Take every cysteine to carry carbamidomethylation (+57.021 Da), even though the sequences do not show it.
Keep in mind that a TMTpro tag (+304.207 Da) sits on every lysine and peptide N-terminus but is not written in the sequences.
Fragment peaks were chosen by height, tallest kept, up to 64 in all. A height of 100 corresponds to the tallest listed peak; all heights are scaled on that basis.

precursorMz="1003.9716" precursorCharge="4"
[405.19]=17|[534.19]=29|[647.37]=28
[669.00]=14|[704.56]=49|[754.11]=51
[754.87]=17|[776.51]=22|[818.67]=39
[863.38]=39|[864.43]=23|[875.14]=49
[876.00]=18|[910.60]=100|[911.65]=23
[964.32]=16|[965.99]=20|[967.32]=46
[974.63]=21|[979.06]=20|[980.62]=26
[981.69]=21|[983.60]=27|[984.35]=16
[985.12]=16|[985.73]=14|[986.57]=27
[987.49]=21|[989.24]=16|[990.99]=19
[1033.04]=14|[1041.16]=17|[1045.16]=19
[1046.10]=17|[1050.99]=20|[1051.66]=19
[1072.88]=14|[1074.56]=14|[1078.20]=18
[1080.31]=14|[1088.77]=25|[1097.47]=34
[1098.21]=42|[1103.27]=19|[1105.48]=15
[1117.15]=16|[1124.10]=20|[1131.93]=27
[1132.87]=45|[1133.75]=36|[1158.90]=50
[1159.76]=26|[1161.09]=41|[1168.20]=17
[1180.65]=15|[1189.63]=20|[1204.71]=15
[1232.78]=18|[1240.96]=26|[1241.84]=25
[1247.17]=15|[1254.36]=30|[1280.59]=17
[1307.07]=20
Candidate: QLTQDDDTDAVEIAIDNTAFMDEFFSEIEETR
Conf.: fairly high
Other contenders: nothing close
Modifications: only the fixed ones
Theoretical neutral mass: 4011.8380 Da
Intensity explained: 28%
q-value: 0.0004
Organism: Homo sapiens
Neutral mass: 4011.857 Da
Annotation: 405.19: y_3; 534.19: y_4; 776.51: y_6; 863.38: y_7; 983.60: y_16++; 1041.16: y_17++; 1097.47: y_18++; 1132.87: y_19++; 1189.63: y_20++; 1254.36: y_21++; 910.60: b_14++; 1131.93: b_18++; 647.37: y_5 or b_3; 864.43: y_7 M+1

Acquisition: The analysed material came from Homo sapiens. Biotin labeling (500 µM, 1 h), streptavidin pulldown, on-bead trypsin digestion, TMT10plex labeling, high-pH reversed-phase fractionation into 8 fractions; nano-LC C18 on Orbitrap Fusion with multinotch SPS-MS3; Proteome Discoverer 2.4. Sample details: strain: HEK293A; material: cells; extract: streptavidin pulldown of biotinylated proteins; multiplexed conditions: Galphaq(Q209L)-TurboID, Galphaq(wild type)-TurboID, TurboID-CaaX control. The proteins had been digested by trypsin. For these measurements the instrument was Orbitrap Fusion and fragmentation was done by CID. Low-resolution MS/MS; allow 0.5 m/z on fragment masses.